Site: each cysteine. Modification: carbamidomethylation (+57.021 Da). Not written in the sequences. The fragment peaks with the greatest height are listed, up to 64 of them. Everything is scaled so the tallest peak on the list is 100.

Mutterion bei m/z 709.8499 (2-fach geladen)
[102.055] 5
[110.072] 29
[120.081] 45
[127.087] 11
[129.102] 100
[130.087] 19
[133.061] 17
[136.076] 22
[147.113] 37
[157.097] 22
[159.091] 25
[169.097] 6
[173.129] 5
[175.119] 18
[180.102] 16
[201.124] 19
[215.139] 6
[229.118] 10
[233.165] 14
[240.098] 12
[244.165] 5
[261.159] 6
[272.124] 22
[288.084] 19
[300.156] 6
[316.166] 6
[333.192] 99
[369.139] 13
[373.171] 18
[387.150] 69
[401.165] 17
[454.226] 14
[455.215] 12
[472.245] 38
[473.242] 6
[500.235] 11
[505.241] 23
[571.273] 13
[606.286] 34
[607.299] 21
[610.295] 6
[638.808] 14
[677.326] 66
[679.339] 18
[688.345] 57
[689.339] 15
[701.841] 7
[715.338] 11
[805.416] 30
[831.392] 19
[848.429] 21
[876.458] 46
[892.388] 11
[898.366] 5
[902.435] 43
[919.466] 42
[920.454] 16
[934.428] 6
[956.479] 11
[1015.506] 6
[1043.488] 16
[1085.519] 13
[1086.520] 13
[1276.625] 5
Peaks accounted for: 129.102 a(2), 130.087 y(1)-NH3, 147.113 y(1), 157.097 b(2), 159.091 Imm-W, 201.124 internal DI-CO, 229.118 internal DI, 272.124 b(3), 288.084 internal GDD, 300.156 internal DIA, 316.166 y(2)-NH3, 333.192 y(2), 369.139 b(4)-H2O, 387.150 b(4), 401.165 internal GDDI, 500.235 b(5), 505.241 y(4), 571.273 b(6), 606.286 y(5), 677.326 y(6), 831.392 y(7)-NH3, 848.429 y(7), 902.435 y(8)-NH3, 919.466 y(8)
Best candidate: VGDDIAK[+43.0058]ATGDWK (high)
Modified residues: carbamylation on K7; Elemental formula: C61H95N17O22; Error: +1.0 ppm; Matched intensity: 54%; Bonds covered: 10 of 12; Measured neutral mass: 1417.685 Da; Order not shown by the fragments: V1-G2, G10-D11

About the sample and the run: organism=Homo sapiens. Recorded for this sample: strain: LoVo. Protease used: trypsin. These are HCD spectra.